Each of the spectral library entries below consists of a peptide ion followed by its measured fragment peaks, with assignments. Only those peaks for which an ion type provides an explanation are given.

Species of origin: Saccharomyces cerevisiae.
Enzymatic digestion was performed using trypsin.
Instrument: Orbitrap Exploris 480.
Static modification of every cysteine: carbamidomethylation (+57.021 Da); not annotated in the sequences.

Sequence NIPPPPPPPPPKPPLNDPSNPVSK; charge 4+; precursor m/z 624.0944
129.1023 109 y1-H2O
167.1180 94 int. PP-CO
195.1128 276 int. PP
200.1394 999 a2
226.1553 108 int. PK
228.1343 228 b2
234.1448 177 y2
292.1655 329 int. PPP
323.2077 178 int. PPK
389.2181 458 int. PPPP
420.2616 123 int. PPPK
422.2392 214 b4
430.2663 171 y4
486.2716 166 int. PPPPP
517.3117 76 int. PPPPK
519.2930 200 b5
537.2673 100 int. PPLND
561.9728 64 y16(3+)
562.3074 72 y16(3+) 13C
583.3230 86 int. PPPPPP
594.3266 115 y17(3+)
614.3649 86 int. PPPPPK
616.3441 104 b6
626.6750 124 y18(3+)
632.8302 593 y12(2+)
659.0299 98 y19(3+)
659.3581 143 y19(3+) 13C
691.3789 130 y20(3+)
723.7285 66 y21(3+)
728.3928 454 y7
745.4029 109 y14(2+)
785.4228 47 y15-NH3(2+)
793.9302 635 y15(2+)
842.4582 526 y16(2+)
890.9858 282 y17(2+)
939.5110 137 y18(2+)
1167.5958 95 y11
1264.6555 274 y12
1489.8057 60 y14
Confidence: almost certain